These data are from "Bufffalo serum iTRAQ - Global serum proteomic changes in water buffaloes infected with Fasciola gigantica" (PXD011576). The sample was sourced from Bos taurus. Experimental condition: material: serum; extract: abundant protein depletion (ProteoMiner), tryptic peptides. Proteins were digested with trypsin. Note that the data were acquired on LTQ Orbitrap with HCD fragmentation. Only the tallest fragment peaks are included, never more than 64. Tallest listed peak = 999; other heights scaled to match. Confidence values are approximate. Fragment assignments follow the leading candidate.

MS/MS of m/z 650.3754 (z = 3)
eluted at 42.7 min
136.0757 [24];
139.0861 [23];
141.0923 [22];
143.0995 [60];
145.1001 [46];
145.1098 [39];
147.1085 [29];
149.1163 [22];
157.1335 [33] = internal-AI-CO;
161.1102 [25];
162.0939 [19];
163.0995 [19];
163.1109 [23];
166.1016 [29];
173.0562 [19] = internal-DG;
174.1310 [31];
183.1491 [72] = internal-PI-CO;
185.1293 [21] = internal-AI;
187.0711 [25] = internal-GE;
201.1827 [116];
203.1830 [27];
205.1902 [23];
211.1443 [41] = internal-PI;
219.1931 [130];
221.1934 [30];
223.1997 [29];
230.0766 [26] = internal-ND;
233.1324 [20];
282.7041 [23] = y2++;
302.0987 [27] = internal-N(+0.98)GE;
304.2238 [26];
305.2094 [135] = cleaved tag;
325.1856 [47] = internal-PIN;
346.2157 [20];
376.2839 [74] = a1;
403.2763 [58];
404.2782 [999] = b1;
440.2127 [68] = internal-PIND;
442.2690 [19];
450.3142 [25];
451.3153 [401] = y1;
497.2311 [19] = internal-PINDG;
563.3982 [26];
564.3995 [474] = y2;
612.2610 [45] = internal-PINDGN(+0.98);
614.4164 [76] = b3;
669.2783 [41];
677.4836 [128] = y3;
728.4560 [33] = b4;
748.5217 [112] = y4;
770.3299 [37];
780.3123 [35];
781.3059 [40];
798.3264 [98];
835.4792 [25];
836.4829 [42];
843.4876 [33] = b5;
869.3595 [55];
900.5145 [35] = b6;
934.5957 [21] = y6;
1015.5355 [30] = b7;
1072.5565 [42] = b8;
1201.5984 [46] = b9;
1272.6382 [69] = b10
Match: (+304.21)-VPINDGN(+0.98)GEAILK(+304.21), very high
Modified residues: an iTRAQ 8-plex tag on the N-terminus, deamidation on N7 and an iTRAQ 8-plex tag on K13
Precursor mass error: -2.4 ppm
Matched intensity: 70%
Backbone bonds with an ion: 11 of 12
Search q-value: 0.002
Protein match: Complement C3 (C3, Q2UVX4)
Location: 290-302
Taxon: Bos taurus
Observed mass: 1948.104 Da